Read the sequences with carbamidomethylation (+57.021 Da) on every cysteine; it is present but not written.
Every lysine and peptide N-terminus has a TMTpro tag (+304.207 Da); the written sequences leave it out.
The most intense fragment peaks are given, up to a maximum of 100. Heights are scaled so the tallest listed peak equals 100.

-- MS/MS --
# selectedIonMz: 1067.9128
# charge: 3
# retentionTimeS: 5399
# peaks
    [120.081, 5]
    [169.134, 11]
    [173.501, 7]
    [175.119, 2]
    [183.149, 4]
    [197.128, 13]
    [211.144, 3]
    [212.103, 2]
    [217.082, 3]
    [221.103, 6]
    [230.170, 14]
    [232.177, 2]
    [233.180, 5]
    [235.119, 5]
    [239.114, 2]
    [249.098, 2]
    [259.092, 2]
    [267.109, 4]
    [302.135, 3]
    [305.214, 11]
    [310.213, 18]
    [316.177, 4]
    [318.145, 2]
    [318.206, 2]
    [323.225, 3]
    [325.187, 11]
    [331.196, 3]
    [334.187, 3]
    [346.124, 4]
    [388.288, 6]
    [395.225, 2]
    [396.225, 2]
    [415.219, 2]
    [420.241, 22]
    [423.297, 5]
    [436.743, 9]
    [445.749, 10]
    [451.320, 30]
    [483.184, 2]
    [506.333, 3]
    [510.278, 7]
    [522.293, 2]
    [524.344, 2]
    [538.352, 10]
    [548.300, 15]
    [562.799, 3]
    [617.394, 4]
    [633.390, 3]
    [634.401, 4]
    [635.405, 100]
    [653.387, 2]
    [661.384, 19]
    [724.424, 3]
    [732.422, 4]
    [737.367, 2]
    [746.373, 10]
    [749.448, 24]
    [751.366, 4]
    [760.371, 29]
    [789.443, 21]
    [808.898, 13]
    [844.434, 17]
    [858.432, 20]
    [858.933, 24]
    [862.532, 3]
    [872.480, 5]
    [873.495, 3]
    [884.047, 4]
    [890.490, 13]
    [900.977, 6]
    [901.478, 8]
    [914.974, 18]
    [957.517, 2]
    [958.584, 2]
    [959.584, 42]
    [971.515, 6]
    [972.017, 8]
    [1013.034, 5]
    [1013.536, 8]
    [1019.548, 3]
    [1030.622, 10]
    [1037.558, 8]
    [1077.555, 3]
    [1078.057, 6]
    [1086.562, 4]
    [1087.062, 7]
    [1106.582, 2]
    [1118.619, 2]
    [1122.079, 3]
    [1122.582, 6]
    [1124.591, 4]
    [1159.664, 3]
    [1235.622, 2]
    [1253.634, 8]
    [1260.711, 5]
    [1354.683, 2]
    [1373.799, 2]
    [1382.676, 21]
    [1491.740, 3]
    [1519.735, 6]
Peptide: DQLQTFSEEHPVLLTEAPLNPSK - 0.99
Modifications: only the fixed ones; Chemical formula: C131[13C]14H231N31[15N]4O45; Calculated monoisotopic mass: 3200.7214 Da; Cleavages seen: 22 of 22; Residues the ladder does not order: none
Interpreted peaks:
y3+	635.405
y6+	959.584
y1+	451.320
b10++	760.371
b12++ 13C	858.933
y4+	749.448
b1+	420.241
b9+	1382.676
b4+	789.443
b12++	858.432
b3+	661.384
int(PVL)	310.213
b13++	914.974
b2+	548.300
b5+	890.490
int(PV)	197.128
b11++	808.898
whole tag	305.214
int(PV-CO)	169.134
int(PLN)	325.187
y7+	1030.622
y2+	538.352
b15-NH3++	1013.536
b14++ 13C	972.017
b6+	1037.558
b8+	1253.634
b16++ 13C	1087.062
b16-NH3++	1078.057
b17++ 13C	1122.582
b10+	1519.735
b14++	971.515
y9+	1260.711
b5-H2O+	872.480
imm F	120.081
int(PVLL)	423.297
int(HP)	235.119
b15-H2O++	1013.034
int(EH)	267.109
int(PL-CO)	183.149
b16++	1086.562
y3-H2O+	617.394
b7+	1124.591
b10-H2O++	751.366
int(SEE)	346.124
y4-NH3+	732.422
y5+	862.532
int(PL)	211.144
b6-H2O+	1019.548
y8+	1159.664
b16-H2O++	1077.555
a10+	1491.740
b17++	1122.079
int(SE)	217.082
a3+	633.390
int(TEA)	302.135
int(HPV)	334.187
a9+	1354.683
y3++	318.206
int(APLN)	396.225
int(SEEH)	483.184
y10+	1373.799
int(EE)	259.092
int(EH-CO)	239.114
int(PVLLT)	524.344
b7-H2O+	1106.582
int(EH-H2O)	249.098
int(PVLLTE)	653.387
int(LTEA)	415.219
b8-H2O+	1235.622
int(NP)	212.103

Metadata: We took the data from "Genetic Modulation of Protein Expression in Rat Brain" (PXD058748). organism=Rattus norvegicus. Recorded for this sample: material: whole brain. Cleavage enzyme: trypsin. Peptides were fragmented with HCD and the spectra were recorded on Orbitrap Fusion.